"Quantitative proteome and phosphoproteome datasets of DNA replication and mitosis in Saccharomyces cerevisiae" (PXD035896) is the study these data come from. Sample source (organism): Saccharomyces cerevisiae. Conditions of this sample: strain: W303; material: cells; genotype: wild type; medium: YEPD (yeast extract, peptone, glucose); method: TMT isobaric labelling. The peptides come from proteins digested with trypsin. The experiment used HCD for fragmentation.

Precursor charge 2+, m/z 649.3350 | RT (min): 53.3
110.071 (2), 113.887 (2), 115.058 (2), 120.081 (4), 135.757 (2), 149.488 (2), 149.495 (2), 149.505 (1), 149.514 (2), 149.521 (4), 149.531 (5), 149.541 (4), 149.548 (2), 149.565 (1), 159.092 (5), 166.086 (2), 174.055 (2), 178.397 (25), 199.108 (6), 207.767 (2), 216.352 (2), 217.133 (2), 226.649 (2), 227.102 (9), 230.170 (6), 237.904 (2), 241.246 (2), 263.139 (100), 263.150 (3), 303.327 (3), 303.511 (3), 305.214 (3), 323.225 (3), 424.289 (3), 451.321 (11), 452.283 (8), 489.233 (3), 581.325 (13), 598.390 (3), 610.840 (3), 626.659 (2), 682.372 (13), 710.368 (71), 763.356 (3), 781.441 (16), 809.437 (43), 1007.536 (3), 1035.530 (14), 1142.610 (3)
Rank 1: [+304.2071]-FEEVPEPF
Conf.: 0.98
Modified residues: a TMTpro tag on the N-terminus | Calculated mass: 1296.6563 Da | Mass error: -0.6 ppm | Explained intensity: 73% | Backbone bonds with an ion: 6 of 7 | From protein: Bifunctional purine biosynthesis protein ADE16 (ADE16, P54113) | Protein's organism: Saccharomyces cerevisiae | Measured neutral mass: 1296.655 Da | Specificity: one end was not made by the enzyme | Residues the ladder does not order: P5-E6
Peak labels:
166.086  y(1)
263.139  y(2)
489.233  y(4)
452.283  b(1)
581.325  b(2)
710.368  b(3)
809.437  b(4)
1035.530  b(6)
424.289  a(1)
682.372  a(3)
781.441  a(4)
1007.536  a(6)
199.108  int PE-CO
227.102  int PE
120.081  immonium F
305.214  intact tag